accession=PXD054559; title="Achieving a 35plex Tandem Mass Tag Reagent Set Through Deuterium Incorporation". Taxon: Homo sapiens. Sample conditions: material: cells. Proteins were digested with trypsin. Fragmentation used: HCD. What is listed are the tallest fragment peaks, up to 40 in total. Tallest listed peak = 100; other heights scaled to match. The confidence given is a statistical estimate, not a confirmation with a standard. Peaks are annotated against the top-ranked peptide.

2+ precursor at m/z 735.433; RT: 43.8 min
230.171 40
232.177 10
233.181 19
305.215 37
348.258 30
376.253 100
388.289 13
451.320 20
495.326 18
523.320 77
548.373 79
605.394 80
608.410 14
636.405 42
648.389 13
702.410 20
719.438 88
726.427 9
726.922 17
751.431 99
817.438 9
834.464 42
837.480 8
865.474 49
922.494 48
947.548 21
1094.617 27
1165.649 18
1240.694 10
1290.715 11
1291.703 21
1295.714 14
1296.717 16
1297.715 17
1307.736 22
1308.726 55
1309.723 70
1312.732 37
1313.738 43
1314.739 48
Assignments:
305.215 → tag ion
348.258 → a1
376.253 → b1
451.320 → y1
495.326 → a2
523.320 → b2
548.373 → y2
605.394 → y3
608.410 → a3
636.405 → b3
702.410 → y4-NH3
719.438 → y4
726.427 → p-H2O²⁺
726.922 → p-NH3²⁺
751.431 → b4
817.438 → y5-NH3
834.464 → y5
837.480 → a5
865.474 → b5
922.494 → b6
947.548 → y6
1094.617 → y7
Best hit: (tmtpro)-AFLDNGPK(tmtpro) (confidence 99%)
PTMs: a TMTpro tag on the N-terminus and a TMTpro tag on K8
Elemental formula: C55[13C]14H110N12[15N]4O18
Calculated monoisotopic mass: 1468.8535 Da
Matched intensity: 66%
Backbone bonds with an ion: 7 of 7
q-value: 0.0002
Source protein: Eukaryotic translation initiation factor 4 gamma 2 (EIF4G2, P78344)
Location: 314-321
Order not shown by the fragments: none